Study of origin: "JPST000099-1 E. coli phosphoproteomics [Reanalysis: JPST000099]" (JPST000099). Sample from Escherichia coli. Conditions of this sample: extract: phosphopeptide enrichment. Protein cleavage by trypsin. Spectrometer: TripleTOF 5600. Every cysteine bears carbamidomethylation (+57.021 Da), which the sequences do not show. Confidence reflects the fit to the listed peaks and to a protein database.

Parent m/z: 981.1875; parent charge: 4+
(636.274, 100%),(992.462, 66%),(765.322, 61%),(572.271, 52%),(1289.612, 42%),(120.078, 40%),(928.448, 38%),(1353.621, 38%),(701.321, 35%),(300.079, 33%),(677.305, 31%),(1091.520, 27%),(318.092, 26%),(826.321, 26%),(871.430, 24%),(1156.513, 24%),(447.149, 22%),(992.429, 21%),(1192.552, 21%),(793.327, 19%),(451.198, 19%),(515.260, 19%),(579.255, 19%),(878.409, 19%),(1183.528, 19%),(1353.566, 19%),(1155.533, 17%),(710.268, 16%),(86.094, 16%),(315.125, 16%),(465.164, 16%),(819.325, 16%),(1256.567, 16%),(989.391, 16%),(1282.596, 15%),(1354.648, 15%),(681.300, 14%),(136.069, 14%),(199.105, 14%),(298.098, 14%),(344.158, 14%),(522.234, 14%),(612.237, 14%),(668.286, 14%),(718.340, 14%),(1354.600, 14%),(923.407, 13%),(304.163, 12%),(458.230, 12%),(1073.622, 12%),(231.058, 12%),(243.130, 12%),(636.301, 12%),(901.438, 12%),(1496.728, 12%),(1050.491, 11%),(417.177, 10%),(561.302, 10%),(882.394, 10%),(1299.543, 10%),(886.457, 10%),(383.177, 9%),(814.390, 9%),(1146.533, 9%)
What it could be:
  DDSFFDVYTECRTLCVVQEGFPTYGGLEGGAM(+15.99)ER, probability 90%
Modifications: oxidation on M32
Elemental formula: C169H249N43O59S3
Calculated monoisotopic mass: 3920.6968 Da
Matched intensity: 56%
Bonds covered: 16 of 33
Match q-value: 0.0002
Organism: Escherichia coli
Order not shown by the fragments: D6-V7, T9-F21, T23-Y24, E33-R34
Fragment matches:
86.094	immonium L/I
231.058	b2
300.079	b3-H2O
304.163	y2
318.092	b3
447.149	b4-H2O
451.198	y3
465.164	b4
515.260	y5-CH4SO
522.234	y4
579.255	y5
612.237	b5
636.274	y6
677.305	y13++
701.321	y7-CH4SO
765.322	y7
826.321	b7
871.430	y9-CH4SO
878.409	y8
928.448	y10-CH4SO
989.391	b8
992.462	y10
1091.520	y11-CH4SO
1256.567	y12
1289.612	y13-CH4SO
1353.621	y13